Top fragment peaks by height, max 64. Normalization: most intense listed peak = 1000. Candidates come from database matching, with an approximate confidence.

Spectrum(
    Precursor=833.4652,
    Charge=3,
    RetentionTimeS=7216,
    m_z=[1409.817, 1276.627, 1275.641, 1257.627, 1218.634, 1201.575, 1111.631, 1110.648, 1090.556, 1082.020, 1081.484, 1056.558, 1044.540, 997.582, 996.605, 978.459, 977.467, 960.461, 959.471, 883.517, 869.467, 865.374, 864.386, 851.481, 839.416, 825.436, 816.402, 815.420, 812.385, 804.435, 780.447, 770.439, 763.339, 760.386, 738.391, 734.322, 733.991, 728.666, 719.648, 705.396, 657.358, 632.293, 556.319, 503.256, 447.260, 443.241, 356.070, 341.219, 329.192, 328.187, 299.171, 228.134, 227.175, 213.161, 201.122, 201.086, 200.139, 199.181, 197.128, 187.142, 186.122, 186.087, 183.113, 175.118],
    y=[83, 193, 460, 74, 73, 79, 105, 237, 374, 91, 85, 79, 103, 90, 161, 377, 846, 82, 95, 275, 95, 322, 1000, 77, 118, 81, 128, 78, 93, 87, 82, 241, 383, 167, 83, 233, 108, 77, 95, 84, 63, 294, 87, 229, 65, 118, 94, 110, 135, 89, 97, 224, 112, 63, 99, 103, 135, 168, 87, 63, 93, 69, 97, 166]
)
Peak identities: 175.118 y1 | 329.192 y3 | 503.256 y5 | 632.293 y6 | 763.339 y7 | 864.386 y8 | 977.467 y9 | 1090.556 y10 | 1275.641 y12 | 200.139 b2 | 657.358 b6 | 770.439 b7 | 883.517 b8 | 996.605 b9 | 1110.648 b10 | 959.471 y9-H2O | 1201.575 y11-NH3 | 1257.627 y12-H2O | 183.113 b2-NH3 | 186.087 internal GQ | 199.181 internal IL-CO | 227.175 internal IL | 228.134 internal IN | 299.171 internal IGQ | 341.219 internal LIN
Hits:
1) AKQIDTILINIGQLLTMESSGPR (90%)
Formula: C108H188N30O35S
Monoisotopic mass: 2497.3574 Da
Error: +6.5 ppm
Backbone bonds with an ion: 15 of 22
Protein's organism: Bacillus atrophaeus
Neutral mass: 2497.374 Da

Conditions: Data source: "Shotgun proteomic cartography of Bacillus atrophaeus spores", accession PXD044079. The origin of the sample is Bacillus atrophaeus ATCC 9372. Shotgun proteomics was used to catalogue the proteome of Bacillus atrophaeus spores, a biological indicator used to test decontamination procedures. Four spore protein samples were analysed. Cleavage enzyme: trypsin. For these measurements the instrument was Q Exactive HF.